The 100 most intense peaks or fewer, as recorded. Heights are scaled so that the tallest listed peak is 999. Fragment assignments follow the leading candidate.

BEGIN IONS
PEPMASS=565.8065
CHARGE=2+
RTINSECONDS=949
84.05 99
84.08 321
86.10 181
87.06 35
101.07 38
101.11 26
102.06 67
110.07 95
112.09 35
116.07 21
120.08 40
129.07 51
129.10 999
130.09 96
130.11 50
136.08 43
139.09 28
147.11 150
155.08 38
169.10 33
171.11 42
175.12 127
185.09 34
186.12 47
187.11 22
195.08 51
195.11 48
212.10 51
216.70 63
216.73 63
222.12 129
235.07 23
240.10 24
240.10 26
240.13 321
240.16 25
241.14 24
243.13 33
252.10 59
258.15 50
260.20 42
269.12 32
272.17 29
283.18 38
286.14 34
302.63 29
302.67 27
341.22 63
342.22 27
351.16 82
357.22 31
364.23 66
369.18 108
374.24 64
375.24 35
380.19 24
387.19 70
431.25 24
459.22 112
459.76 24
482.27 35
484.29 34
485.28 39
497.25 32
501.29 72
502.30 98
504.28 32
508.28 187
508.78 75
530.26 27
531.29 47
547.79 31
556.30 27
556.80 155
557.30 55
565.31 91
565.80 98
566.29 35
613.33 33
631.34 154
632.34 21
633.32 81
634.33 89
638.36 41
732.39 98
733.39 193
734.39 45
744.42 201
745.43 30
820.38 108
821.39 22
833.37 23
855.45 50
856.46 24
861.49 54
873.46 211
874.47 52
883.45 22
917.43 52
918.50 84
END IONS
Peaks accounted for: 84.05 is imm E-H2O, 84.08 is imm K-NH3, 86.10 is imm L/I, 87.06 is imm N, 101.07 is imm Q, 101.11 is imm K, 102.06 is a1, 129.10 is y1-H2O, 130.09 is y1-NH3, 130.11 is y1-H2O isotope, 147.11 is y1, 240.13 is b2-H2O, 241.14 is b2-H2O isotope, 258.15 is b2, 260.20 is y2, 357.22 is y3-NH3, 369.18 is b3-H2O, 374.24 is y3, 387.19 is b3, 482.27 is b4-H2O, 484.29 is y4-H2O, 485.28 is y4-NH3, 501.29 is y8++, 502.30 is y4, 556.80 is precursor-H2O++, 557.30 is precursor-H2O++ isotope, 613.33 is y5-H2O, 631.34 is y5, 744.42 is y6, 745.43 is y6 isotope, 855.45 is y7-H2O, 856.46 is y7-H2O isotope, 873.46 is y7, 874.47 is y7 isotope
Best candidate: EKELEQNLK (confident)
Chemical formula: C48H83N13O18
Precursor error: +0.5 ppm
Precursor neutral mass: 1129.598 Da
Stretches of unproven order: none
Apparently also in the isolation window: NPGKVEELSR (2+), giving 175.12 is y1, 212.10 is b2, 269.12 is b3, 375.24 is y3, 504.28 is y4, 633.32 is y5, 732.39 is y6

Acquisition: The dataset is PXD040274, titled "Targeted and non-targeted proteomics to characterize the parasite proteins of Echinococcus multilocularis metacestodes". Biological source: Echinococcus multilocularis. Recorded for this sample: material: metacestode vesicle tissue; method: nanoLC C18, Q Exactive, data-dependent label-free. Proteins were subjected to digestion with trypsin. The peptide ions were fragmented by HCD.